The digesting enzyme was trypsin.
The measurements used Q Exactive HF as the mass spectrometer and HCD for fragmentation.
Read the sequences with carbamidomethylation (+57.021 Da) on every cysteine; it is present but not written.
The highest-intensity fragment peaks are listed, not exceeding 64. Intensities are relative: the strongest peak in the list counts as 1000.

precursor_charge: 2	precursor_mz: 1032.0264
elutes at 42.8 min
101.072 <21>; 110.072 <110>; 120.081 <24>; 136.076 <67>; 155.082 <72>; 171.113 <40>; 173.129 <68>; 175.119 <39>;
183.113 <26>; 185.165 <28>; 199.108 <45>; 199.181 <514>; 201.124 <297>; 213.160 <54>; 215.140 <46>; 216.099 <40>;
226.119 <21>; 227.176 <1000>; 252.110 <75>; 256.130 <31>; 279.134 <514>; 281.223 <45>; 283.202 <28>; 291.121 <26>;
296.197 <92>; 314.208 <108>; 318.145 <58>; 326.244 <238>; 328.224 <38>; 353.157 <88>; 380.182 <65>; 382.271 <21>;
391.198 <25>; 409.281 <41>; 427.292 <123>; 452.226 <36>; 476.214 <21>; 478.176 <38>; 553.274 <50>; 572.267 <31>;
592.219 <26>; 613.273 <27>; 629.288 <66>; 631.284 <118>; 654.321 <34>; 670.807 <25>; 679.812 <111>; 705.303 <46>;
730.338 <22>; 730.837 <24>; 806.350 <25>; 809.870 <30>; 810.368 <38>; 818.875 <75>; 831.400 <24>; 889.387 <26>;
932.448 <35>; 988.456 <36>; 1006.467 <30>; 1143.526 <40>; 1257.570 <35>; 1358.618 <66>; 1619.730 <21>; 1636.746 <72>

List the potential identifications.
ILVTPGYCNLTTVHNTPY (99%)

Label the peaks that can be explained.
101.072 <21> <?>; 110.072 <110> <imm. H>; 120.081 <24> <?>; 136.076 <67> <imm. Y>; 155.082 <72> <internal-PG>; 171.113 <40> <internal-TP-CO>; 173.129 <68> <internal-VT-CO>; 175.119 <39> <?>;
183.113 <26> <internal-VT-H2O>; 185.165 <28> <internal-LV-CO>; 199.108 <45> <internal-TP>; 199.181 <514> <a2>; 201.124 <297> <internal-VT>; 213.160 <54> <internal-LV>; 215.140 <46> <internal-LT>; 216.099 <40> <internal-NT>;
226.119 <21> <?>; 227.176 <1000> <b2>; 252.110 <75> <internal-HN>; 256.130 <31> <internal-TPG>; 279.134 <514> <y2>; 281.223 <45> <?>; 283.202 <28> <?>; 291.121 <26> <?>;
296.197 <92> <internal-LVT-H2O>; 314.208 <108> <internal-LVT>; 318.145 <58> <internal-PGY>; 326.244 <238> <b3>; 328.224 <38> <?>; 353.157 <88> <internal-HNT>; 380.182 <65> <y3>; 382.271 <21> <?>;
391.198 <25> <?>; 409.281 <41> <b4-H2O>; 427.292 <123> <b4>; 452.226 <36> <internal-TVHN>; 476.214 <21> <y4-H2O>; 478.176 <38> <internal-PGYC>; 553.274 <50> <?>; 572.267 <31> <?>;
592.219 <26> <internal-PGYCN>; 613.273 <27> <y5-H2O>; 629.288 <66> <?>; 631.284 <118> <y5>; 654.321 <34> <?>; 670.807 <25> <?>; 679.812 <111> <?>; 705.303 <46> <internal-PGYCNL>;
730.338 <22> <?>; 730.837 <24> <?>; 806.350 <25> <?>; 809.870 <30> <y14-H2O++>; 810.368 <38> <y14-NH3++>; 818.875 <75> <y14++>; 831.400 <24> <y7>; 889.387 <26> <?>;
932.448 <35> <y8>; 988.456 <36> <?>; 1006.467 <30> <?>; 1143.526 <40> <?>; 1257.570 <35> <?>; 1358.618 <66> <?>; 1619.730 <21> <y14-NH3>; 1636.746 <72> <y14>

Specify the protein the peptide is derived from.
Alpha-amylase/trypsin inhibitor CM16 (P16159, Triticum aestivum), residues 116 to 133 (other genes whose proteins hold it: 3).

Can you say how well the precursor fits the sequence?
By calculation the m/z is 1032.0170, which means an error of +9.1 ppm.

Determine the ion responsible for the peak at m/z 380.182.
The peak at m/z 380.182 is assigned to y3, which represents the last 3 residues (TPY), charge 1+.